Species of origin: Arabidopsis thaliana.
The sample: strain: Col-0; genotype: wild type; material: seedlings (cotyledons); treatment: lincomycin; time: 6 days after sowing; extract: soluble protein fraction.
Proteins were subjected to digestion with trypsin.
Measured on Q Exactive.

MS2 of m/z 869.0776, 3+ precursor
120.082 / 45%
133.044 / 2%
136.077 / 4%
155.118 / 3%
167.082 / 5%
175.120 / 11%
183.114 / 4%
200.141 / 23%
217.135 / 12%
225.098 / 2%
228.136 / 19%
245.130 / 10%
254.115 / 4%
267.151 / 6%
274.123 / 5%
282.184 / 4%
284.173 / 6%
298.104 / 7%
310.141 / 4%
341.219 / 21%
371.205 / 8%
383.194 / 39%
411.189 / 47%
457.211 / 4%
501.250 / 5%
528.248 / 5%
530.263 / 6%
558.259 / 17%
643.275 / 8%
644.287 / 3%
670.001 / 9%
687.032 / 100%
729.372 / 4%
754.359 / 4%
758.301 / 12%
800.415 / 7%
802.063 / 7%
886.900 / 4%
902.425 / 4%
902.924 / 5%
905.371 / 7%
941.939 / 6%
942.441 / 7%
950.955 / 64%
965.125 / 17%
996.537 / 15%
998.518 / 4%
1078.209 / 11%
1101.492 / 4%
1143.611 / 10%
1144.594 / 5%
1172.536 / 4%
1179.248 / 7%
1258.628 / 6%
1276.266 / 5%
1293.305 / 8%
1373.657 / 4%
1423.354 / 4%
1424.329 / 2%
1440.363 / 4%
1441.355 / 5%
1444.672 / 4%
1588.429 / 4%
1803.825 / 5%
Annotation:
284.17: y_2 +HK
371.21: y_3 +S
729.37: y_6 +MQV
800.42: y_7 +A
996.54: y_9 +PV
1143.61: y_10 +F
1258.63: y_11 +D
1373.66: y_12 +D
1803.83: y_16
902.43: y_16^2+
950.96: y_17^2+ +P
298.10: b_3 +[Gln->pyro-Glu]-QAD
411.19: b_4 +L
558.26: b_5 +F
941.94: y_17-H2O^2+
942.44: y_17-NH3^2+
383.19: a_4
530.26: a_5
310.14: internal-PPD
457.21: internal-FPPD
528.25: internal-PPDFA
643.28: internal-PPDFAD
120.08: immonium F
902.92: y_16^2+ isotope
Top candidate: [Gln->pyro-Glu]-QADLFFPPDFADDFPVAMQVSHK
ID confidence: firm, 99%
Molecular formula: C122H169N27O35S
Theoretical neutral mass: 2604.1995 Da
Mass error: +4.4 ppm
Share of listed intensity explained: 47%
Bond coverage: 13 of 22
Observed mass: 2604.211 Da
Stretches of unproven order: Q1-D3, P8-A11, P15-V16, M18-V20, H22-K23